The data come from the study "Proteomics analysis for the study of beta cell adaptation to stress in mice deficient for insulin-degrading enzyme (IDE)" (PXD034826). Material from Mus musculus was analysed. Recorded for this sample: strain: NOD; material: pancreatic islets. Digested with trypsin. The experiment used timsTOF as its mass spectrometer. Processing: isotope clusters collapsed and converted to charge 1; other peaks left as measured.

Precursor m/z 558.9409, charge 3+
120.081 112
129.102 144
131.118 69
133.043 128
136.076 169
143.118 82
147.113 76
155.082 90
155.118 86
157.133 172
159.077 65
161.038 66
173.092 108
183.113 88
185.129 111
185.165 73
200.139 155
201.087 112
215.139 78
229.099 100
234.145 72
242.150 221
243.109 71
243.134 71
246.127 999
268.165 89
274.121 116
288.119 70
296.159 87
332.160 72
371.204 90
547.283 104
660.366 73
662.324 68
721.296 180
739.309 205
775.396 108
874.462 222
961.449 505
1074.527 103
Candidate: EAIESAIGGNAYQHSK 90%
Molecular formula: C71H111N21O26
Precursor mass error: -0.0 ppm
Intensity explained: 34%
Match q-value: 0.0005
Precursor neutral mass: 1673.801 Da
Residues the ladder does not order: E1-A2, I3-A6, G8-A11, Y12-Q13
Peak identities: y1-H2O at 129.102, imm(Y) at 136.076, y1 at 147.113, a2 at 173.092, b2 at 201.087, y2 at 234.145, internal AIG at 242.150, internal GNA at 243.109, internal ESA at 288.119, b3-H2O at 296.159, y3 at 371.204, y5 at 662.324, y9 at 961.449, y10 at 1074.527